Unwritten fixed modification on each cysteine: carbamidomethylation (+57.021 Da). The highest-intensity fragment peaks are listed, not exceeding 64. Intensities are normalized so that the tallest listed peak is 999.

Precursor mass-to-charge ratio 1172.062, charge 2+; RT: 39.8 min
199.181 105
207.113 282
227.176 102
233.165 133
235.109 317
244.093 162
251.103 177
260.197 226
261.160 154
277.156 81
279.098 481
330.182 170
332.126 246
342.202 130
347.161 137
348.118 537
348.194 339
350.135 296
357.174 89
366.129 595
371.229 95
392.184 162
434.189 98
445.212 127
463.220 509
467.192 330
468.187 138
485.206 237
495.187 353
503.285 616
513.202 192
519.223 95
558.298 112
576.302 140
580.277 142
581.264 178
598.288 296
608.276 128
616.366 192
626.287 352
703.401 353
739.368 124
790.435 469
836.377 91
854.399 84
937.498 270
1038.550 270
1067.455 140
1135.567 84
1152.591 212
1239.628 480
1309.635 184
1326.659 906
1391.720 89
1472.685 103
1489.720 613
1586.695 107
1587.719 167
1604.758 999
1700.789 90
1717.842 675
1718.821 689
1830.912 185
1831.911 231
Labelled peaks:
LL-CO internal 199.181
SF-CO internal 207.113
LL internal 227.176
FL-CO internal 233.165
SF internal 235.109
NE internal 244.093
a2 251.103
y2 260.197
FL internal 261.160
b2 279.098
SFL-H2O internal 330.182
DSF-H2O internal 332.126
LLD internal 342.202
b3-H2O 348.118
SFL internal 348.194
DSF internal 350.135
b3 366.129
y3-H2O 371.229
LDY internal 392.184
DSFL internal 463.220
a4 485.206
b4-H2O 495.187
y4 503.285
b4 513.202
a5 598.288
b5-H2O 608.276
y5 616.366
b5 626.287
y6 703.401
b6 739.368
y7 790.435
b7-H2O 836.377
b7 854.399
y8 937.498
y9 1038.550
y10-NH3 1135.567
y10 1152.591
y11 1239.628
y12-NH3 1309.635
y12 1326.659
y13-NH3 1472.685
y13 1489.720
y14-NH3 1587.719
y14 1604.758
y15-NH3 1700.789
y15 1717.842
y16 1830.912
y16 iso1 1831.911
Assignment: YDSFLLDYSSNTFSSINEIK
Estimated probability: 99%
Formula: C106H155N23O37 | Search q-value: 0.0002 | Measured neutral mass: 2342.109 Da | Stretches of unproven order: Y1-D2, N17-E18, I19-K20

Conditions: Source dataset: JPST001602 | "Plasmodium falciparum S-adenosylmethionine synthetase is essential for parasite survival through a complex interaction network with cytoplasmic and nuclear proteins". Recorded for this sample: organism: Plasmodium falciparum; strain: NF54; extract: streptavidin pull-down of biotinylated proteins; method: nanoLC-MS/MS Orbitrap Exploris 480 DDA positive mode. The proteins were cleaved with trypsin. Ions fragmented via HCD.